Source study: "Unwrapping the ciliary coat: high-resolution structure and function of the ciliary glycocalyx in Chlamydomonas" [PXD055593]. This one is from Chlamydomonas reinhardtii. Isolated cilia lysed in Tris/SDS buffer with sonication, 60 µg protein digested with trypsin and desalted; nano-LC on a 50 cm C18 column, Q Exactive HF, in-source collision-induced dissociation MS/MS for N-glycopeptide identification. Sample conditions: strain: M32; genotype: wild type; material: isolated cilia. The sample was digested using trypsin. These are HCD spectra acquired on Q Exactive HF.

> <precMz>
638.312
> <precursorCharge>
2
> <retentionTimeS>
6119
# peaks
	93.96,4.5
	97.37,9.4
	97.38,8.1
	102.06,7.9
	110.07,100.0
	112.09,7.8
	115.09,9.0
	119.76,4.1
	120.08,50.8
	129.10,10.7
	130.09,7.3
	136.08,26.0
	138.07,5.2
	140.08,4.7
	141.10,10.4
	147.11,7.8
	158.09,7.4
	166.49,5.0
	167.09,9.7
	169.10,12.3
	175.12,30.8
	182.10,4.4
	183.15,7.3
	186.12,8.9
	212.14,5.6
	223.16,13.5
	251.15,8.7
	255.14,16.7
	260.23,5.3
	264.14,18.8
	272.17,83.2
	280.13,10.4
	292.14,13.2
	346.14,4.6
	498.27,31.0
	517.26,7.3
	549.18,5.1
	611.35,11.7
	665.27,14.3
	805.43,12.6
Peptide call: [Gln->pyro-Glu]-QDFPGHIPEPR
Confidence: 99%
Mods: cyclisation to pyroglutamate on the N-terminus
Calculated mass: 1274.6044 Da
Bonds covered: 5 of 10
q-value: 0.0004
Source protein: Uncharacterized protein (CHLRE_14g613550v5, A0A2K3CXE3)
Protein's organism: Chlamydomonas reinhardtii
Measured neutral mass: 1274.609 Da
Fragment assignments:
102.06,immonium E
110.07,immonium H
112.09,immonium R-NH3
120.08,immonium F
158.09,y1-NH3
175.12,y1
223.16,internal-HI-CO
251.15,internal-HI
255.14,y2-NH3
272.17,y2
292.14,internal-PGH
346.14,a3
498.27,y4
611.35,y5
665.27,b6
805.43,y7